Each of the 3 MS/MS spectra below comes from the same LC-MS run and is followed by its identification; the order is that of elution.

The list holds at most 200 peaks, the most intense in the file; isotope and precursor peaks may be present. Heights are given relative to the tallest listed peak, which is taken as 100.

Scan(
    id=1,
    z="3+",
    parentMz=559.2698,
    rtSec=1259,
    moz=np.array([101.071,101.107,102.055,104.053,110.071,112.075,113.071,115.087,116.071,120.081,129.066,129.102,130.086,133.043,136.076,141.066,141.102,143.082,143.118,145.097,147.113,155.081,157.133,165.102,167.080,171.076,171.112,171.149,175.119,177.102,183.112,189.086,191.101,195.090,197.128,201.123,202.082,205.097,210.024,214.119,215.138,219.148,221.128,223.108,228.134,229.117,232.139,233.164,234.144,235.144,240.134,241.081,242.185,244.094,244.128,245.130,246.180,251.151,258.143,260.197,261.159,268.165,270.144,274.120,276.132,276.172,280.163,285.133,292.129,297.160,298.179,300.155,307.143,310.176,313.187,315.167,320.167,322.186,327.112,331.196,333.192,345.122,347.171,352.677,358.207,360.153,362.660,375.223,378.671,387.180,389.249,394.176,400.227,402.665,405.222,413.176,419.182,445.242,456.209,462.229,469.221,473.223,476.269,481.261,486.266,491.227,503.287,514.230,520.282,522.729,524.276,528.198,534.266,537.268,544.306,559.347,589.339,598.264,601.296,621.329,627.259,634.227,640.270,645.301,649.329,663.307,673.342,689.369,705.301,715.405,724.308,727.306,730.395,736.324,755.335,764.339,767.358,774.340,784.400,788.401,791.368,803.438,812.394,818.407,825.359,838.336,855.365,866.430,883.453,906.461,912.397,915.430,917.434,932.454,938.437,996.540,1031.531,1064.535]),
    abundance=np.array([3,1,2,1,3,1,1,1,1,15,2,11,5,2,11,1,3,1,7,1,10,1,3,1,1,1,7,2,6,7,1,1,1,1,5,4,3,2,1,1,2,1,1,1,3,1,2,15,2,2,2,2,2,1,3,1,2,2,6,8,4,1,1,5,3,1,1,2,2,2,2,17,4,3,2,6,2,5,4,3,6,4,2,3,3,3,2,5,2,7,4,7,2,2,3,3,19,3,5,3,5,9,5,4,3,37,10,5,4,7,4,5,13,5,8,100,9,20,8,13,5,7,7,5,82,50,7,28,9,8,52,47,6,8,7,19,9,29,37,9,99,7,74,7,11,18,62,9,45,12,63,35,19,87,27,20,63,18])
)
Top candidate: RYVTEYVLC(+57.02)PSC(+57.02)K via the M+1 peak (confident, 99%)
Ion assignments: 649.33: b5 | 812.39: b6 | 784.40: a6 | 491.23: y4 | 764.34: y6 | 136.08: imm Y | 129.10: y1-18 | 147.11: y1 | 394.18: y3 | 634.23: y5-17 | 130.09: y1-17 | 307.14: y2 | 520.28: b4 | 133.04: imm C(cam) | 102.06: imm E | 101.11: imm K

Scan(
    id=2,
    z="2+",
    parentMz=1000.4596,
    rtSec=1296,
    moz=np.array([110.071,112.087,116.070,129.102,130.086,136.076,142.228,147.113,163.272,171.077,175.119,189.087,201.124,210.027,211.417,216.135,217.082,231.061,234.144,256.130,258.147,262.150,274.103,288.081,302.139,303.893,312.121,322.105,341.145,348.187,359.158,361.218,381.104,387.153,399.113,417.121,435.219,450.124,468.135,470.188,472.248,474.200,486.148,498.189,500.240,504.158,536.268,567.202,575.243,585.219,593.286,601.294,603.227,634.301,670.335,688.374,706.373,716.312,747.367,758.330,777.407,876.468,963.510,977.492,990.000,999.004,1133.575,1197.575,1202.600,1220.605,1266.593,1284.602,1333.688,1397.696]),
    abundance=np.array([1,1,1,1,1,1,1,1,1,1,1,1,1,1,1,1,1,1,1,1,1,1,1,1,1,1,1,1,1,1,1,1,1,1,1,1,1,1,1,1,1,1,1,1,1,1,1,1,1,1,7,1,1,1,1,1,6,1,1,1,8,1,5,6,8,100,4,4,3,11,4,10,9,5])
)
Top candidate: SEGN(+0.98)DVLSSM(+15.99)SVALGTSNSK (confident, 98%)
Ion assignments: 1220.61: y13-64 | 1284.60: y13 | 1333.69: y14-64 | 777.41: y8 | 593.29: y6 | 706.37: y7 | 1397.70: y14 | 963.51: y10 | 1197.58: y12 | 1133.58: y12-64 | 1266.59: y13-18 | 435.22: y4 | 876.47: y9 | 536.27: y5 | 504.16: b5 | 585.22: b6-18 | 486.15: b5-18 | 288.08: int GN(+0.98)D | 716.31: b7 | 387.15: int GN(+0.98)DV | 348.19: y3 | 634.30: y13-17^2 | 603.23: b6 | 217.08: b2 | 234.14: y2 | 274.10: b3 | 417.12: int EGN(+0.98)D | 189.09: a2 | 322.11: int SSM(+15.99) | 129.10: y1-18 | 258.15: int SVA | 201.12: int LS | 147.11: y1 | 231.06: int N(+0.98)D | 216.14: y2-18 | 130.09: y1-17

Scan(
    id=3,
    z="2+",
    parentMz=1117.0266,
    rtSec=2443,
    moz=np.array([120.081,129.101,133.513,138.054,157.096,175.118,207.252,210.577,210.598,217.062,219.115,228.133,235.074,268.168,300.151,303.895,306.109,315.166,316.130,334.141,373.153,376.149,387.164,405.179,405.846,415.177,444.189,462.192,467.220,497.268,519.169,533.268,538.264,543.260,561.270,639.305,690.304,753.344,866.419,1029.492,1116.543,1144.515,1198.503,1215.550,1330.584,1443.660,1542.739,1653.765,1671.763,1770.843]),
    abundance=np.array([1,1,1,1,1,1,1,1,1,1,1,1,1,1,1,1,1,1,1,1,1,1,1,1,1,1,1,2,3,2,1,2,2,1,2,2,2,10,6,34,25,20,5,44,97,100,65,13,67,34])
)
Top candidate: GVASM(+15.99)VEVIDADYINTAYER via the M+1 peak (confident, 99%)
Ion assignments: 1443.66: y12 | 1330.58: y11 | 1671.76: y14 | 1542.74: y13 | 1215.55: y10 | 1029.49: y8 | 1770.84: y15 | 1144.52: y9 | 1653.77: y14-18 | 753.34: y6 | 866.42: y7 | 467.22: y3 | 639.31: y5 | 690.30: b7 | 538.26: y4 | 533.27: a6 | 462.19: b5 | 497.27: b6-64 | 561.27: b6 | 306.11: int ASM(+15.99) | 235.07: int SM(+15.99) | 543.26: b6-18 | 444.19: b5-18 | 334.14: int SM(+15.99)V | 175.12: y1 | 405.18: int VASM(+15.99) | 376.15: int M(+15.99)VE | 415.18: int IDAD | 228.13: b3 | 315.17: b4 | 316.13: int SM(+15.99)V-18 | 300.15: int IDA | 157.10: b2 | 217.06: int SM(+15.99)-18 | 129.10: a2

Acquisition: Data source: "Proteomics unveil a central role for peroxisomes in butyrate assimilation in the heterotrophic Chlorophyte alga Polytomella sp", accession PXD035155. Taxon: Polytomella sp. SAG 198.80. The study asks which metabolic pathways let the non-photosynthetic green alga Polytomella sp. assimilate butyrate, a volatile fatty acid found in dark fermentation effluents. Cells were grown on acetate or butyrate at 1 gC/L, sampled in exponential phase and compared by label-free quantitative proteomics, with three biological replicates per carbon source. Recorded for this sample: strain: SAG 198.80; material: cells; medium: HAP medium with acetate (1 gC/L); time: exponential growth phase. The protease here was trypsin. MS used: Q Exactive HF.